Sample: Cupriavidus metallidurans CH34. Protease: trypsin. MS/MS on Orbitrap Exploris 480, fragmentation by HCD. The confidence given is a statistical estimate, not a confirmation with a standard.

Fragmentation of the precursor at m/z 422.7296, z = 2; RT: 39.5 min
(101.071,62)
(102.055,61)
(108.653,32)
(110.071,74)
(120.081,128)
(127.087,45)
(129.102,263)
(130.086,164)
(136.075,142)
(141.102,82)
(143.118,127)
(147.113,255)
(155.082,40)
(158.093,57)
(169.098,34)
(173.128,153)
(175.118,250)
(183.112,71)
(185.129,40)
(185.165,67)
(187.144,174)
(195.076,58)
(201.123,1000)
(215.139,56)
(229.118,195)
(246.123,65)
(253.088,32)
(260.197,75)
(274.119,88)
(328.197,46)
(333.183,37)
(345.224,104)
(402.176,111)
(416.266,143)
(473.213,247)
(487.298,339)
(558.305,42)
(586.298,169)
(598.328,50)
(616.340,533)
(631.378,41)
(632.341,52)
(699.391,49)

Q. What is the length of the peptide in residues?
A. 8 residues in total.

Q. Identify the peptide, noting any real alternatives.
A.
  DLEAAGIR (prob. 0.98)

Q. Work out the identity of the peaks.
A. 175.118 [y1+]; 345.224 [y3+]; 487.298 [y5+]; 616.340 [y6+]; 229.118 [b2+]; 158.093 [y1-NH3+]; 328.197 [y3-NH3+]; 598.328 [y6-H2O+]; 201.123 [a2+]; 102.055 [immonium E]

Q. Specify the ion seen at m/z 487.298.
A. The ion y5+ gives the peak at m/z 487.298; it corresponds to the last 5 residues (AAGIR), charge 1+.

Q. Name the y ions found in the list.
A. y1, y3, y5 and y6.

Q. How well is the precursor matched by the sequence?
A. Compared with the calculated m/z (422.7298), the error amounts to -0.5 ppm.

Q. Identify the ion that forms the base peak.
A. The ion observed at m/z 201.123 is a2+. It represents the first 2 residues (DL), charge 1+, minus CO.